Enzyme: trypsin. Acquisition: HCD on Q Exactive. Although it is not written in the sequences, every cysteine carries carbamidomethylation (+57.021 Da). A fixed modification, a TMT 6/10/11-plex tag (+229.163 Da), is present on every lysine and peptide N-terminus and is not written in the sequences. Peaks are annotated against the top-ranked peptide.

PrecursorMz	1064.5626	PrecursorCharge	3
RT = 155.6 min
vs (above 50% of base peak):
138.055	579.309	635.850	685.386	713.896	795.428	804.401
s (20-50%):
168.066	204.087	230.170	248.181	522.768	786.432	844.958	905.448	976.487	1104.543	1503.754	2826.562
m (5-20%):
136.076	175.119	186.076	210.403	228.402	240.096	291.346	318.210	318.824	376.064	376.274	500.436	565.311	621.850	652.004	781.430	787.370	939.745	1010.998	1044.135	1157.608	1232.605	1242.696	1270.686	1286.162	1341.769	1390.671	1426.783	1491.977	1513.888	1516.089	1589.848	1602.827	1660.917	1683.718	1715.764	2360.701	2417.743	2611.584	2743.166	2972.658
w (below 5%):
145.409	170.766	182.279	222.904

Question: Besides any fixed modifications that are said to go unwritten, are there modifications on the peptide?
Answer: No modifications to list.

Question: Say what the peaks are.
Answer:
- y1, 175.119
- y8, 804.401
- y9, 905.448
- y10, 976.487
- y11, 1104.543
- y12, 1232.605
- y14, 1390.671
- y15, 1503.754
- y16, 1602.827
- b5, 786.432
- b8++, 522.768
- b9, 1157.608
- b9++, 579.309
- b10, 1270.686
- b10++, 635.850
- b11++, 685.386
- b12, 1426.783
- b12++, 713.896
- b13, 1589.848
- b13++, 795.428
- b14++, 844.958
- y8-NH3, 787.370
- a10, 1242.696
- imm. Y, 136.076
- tag ion, 230.170

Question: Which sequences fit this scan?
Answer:
* GERVDGNSLIVGYVIGTQQATPGPAYSGR (0.99)

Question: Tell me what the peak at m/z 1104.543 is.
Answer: m/z 1104.543, ion y11, the last 11 residues (QATPGPAYSGR), charge 1+.

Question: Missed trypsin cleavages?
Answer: 1: after R3.